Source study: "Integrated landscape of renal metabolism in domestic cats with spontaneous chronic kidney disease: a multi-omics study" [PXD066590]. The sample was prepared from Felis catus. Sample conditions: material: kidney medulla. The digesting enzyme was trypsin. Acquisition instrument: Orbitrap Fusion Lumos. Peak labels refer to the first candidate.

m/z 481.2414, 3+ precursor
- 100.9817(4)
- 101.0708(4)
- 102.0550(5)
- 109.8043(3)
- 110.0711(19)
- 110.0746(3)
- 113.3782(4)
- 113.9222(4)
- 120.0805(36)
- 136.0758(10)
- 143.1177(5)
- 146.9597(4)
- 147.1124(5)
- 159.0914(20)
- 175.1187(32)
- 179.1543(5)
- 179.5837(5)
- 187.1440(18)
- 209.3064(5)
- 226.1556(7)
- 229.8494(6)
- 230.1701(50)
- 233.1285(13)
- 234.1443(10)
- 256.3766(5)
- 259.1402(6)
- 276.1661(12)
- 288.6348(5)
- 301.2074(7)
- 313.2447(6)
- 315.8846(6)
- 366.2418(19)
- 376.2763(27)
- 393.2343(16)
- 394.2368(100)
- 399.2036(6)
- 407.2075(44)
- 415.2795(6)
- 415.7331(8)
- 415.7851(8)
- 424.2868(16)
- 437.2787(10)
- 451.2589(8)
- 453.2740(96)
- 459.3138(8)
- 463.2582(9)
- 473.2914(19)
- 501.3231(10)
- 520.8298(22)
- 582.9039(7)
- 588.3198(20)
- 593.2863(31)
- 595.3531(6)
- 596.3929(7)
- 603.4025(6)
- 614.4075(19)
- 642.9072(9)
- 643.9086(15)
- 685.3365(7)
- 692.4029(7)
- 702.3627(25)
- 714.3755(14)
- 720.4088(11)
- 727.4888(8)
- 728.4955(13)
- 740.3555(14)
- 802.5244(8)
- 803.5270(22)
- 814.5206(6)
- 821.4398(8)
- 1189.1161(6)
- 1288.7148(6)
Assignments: immonium F (120.08), immonium W (159.09), y1 (175.12), tag ion (230.17), y2-NH3 (259.14), y2 (276.17), y4-NH3²⁺ (288.63), y3 (407.21), b2 (473.29), b3 (588.32), y4 (593.29), b4-NH3 (685.34), b4 (702.36), y5 (740.36)
Putative IDs:
* DK(tmt)DNFWMTR	99%
Chemical formula: C61[13C]4H97N16[15N]O18S
Precursor error: +0.1 ppm
Share of listed intensity explained: 31%
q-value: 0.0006
Protein match: Actin-related protein 2 (CORO2B, A0ABI7XA77)
Residues: 422-430
Taxon: Felis catus
Precursor neutral mass: 1440.702 Da
Order not fixed by the main ion series: D1-K2